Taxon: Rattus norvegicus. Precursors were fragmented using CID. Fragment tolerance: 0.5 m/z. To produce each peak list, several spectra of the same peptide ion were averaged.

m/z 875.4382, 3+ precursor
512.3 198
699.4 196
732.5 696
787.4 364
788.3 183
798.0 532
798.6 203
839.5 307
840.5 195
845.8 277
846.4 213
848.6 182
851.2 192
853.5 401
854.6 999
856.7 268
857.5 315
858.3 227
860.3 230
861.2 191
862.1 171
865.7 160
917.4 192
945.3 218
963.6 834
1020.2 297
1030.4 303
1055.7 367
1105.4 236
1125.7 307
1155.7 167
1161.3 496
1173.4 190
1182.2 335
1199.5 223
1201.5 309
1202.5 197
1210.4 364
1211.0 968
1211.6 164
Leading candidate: GAVSSLALFALMGTTVC[Carbamidomethyl]SAFQHLGW - 0.99
Modifications: carbamidomethylation on C17; Chemical formula: C119H182N30O33S2; Share of listed intensity explained: 65%; Bonds covered: 17 of 24; Residues whose order the peaks leave open: G1-V3, S5-L6, G13-V16, F20-Q21
Annotation:
m/z 512.3: y4
m/z 699.4: b8
m/z 732.5: y13++
m/z 787.4: y6
m/z 788.3: y6 M+1
m/z 798.0: y14++
m/z 846.4: b9
m/z 854.6: y15++
m/z 858.3: y7
m/z 917.4: b10
m/z 945.3: y8
m/z 963.6: y17++
m/z 1020.2: y18++
m/z 1030.4: b11
m/z 1055.7: y19++
m/z 1105.4: y9
m/z 1125.7: b22++
m/z 1155.7: y21++
m/z 1182.2: b23++
m/z 1199.5: y22++
m/z 1201.5: b24-H2O++
m/z 1211.0: b24++